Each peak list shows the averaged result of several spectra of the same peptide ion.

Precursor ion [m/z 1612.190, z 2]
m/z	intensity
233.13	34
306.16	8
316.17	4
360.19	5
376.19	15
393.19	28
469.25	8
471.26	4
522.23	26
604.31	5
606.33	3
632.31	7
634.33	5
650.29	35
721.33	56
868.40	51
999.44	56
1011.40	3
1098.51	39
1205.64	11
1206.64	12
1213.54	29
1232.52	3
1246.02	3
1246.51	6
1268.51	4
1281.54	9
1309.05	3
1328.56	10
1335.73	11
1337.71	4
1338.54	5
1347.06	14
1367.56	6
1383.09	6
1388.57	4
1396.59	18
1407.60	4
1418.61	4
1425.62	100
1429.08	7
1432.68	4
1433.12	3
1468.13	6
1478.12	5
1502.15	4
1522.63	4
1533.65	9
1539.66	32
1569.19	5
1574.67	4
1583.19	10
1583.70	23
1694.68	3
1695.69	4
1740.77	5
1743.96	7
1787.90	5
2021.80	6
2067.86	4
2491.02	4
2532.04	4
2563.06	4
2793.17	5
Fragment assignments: y2 = 306.16, y3 = 393.19, y4 = 522.23, y5 = 650.29, y6 = 721.33, y7 = 868.40, y8 = 999.44, y9 = 1098.51, y10 = 1213.54, y11 = 1328.56, y12 = 1425.62, y13 = 1539.66, y12-H2O = 1407.60, y13-NH3 = 1522.63, y15-H2O = 1694.68, internal-MLA = 316.17, internal-PLYP = 471.26, internal-PLYPY = 634.33, y15-H2O+i = 1695.69
Match: VGC[Carbamidomethyl]MLAM[Oxidation]VPLYPYSC[Ammonia-loss]NPDDVMFAQESMR
Certainty: 90%
Next best: VGC[Carbamidomethyl]M[Oxidation]LAMVPLYPYSC[Ammonia-loss]NPDDVMFAQESMR (confidence 5%)
Formula: C139H211N33O43S6 | Bonds covered: 12 of 27 | Source protein: 6-phospho-beta-glucosidase BglA (bglA, Q46829) | Protein's organism: Escherichia coli | Order not fixed by the main ion series: V1-C15, M27-R28

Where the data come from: Species of origin: Escherichia coli. Fragmentation = HCD.